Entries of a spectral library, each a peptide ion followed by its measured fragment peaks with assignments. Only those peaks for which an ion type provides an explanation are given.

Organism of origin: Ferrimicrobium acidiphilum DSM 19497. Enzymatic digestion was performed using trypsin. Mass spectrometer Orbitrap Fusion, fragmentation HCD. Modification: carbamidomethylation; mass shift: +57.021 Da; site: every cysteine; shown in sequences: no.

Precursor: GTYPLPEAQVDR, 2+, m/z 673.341
814.405 ... 100.0 "y7"
1024.543 ... 66.0 "y9"
407.705 ... 31.7 "y7^2"
136.074 ... 26.9 "Imm-Y"
512.774 ... 24.2 "y9^2"
594.305 ... 23.2 "y10^2"
304.128 ... 11.5 "b3-18"
183.148 ... 11.3 "PL-28 internal"
211.143 ... 9.9 "PL internal"
927.490 ... 9.3 "y8"
419.190 ... 5.4 "b4"
588.313 ... 4.6 "y5"
464.249 ... 4.3 "y8^2"
374.206 ... 3.3 "YPL internal"
175.118 ... 3.3 "y1"
1187.616 ... 3.1 "y10"
717.349 ... 2.5 "y6"
322.139 ... 1.9 "b3"
Confidence in the match: 99%